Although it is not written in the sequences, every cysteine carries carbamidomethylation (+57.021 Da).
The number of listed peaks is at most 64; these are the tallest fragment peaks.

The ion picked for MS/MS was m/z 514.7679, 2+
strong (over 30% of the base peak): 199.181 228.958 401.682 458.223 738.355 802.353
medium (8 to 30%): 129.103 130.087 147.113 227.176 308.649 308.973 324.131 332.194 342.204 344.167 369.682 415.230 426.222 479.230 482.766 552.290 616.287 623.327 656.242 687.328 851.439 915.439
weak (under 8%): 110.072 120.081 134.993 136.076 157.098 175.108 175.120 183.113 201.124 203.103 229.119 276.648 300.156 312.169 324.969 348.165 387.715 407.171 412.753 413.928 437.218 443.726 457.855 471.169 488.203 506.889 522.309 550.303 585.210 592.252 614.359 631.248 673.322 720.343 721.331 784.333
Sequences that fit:
* LLDAHM(ox)NAK (confidence 0.99)
Modifications: oxidation on M6; Elemental formula: C43H73N13O14S; Monoisotopic mass: 1027.5121 Da; Precursor error: +8.9 ppm; Share of listed intensity explained: 83%; Backbone bonds with an ion: 7 of 8
Fragment ions:
* 199.18 = a2
* 802.35 = y7
* 738.36 = y7-64
* 458.22 = y8^2+
* 401.68 = y7^2+
* 227.18 = b2
* 616.29 = y5
* 482.77 = precursor-64^2+
* 687.33 = y6
* 426.22 = y8-64^2+
* 344.17 = y6^2+
* 130.09 = y1-17
* 342.20 = b3
* 479.23 = y4
* 129.10 = y1-18
* 552.29 = y5-64
* 147.11 = y1
* 851.44 = y8-64
* 369.68 = y7-64^2+
* 623.33 = y6-64
* 915.44 = y8
* 415.23 = y4-64
* 324.13 = int(DAH)
* 332.19 = y3
* 308.65 = y5^2+
* 110.07 = Imm-H
* 312.17 = y6-64^2+
* 201.12 = y2-17
* 471.17 = int(DAHM(ox))
* 229.12 = int(LD)
* 276.65 = y5-64^2+
* 522.31 = a5
* 300.16 = int(LDA)
* 550.30 = b5
* 437.22 = int(LDAH)

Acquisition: This one is from Homo sapiens. MS/MS fragmentation: HCD.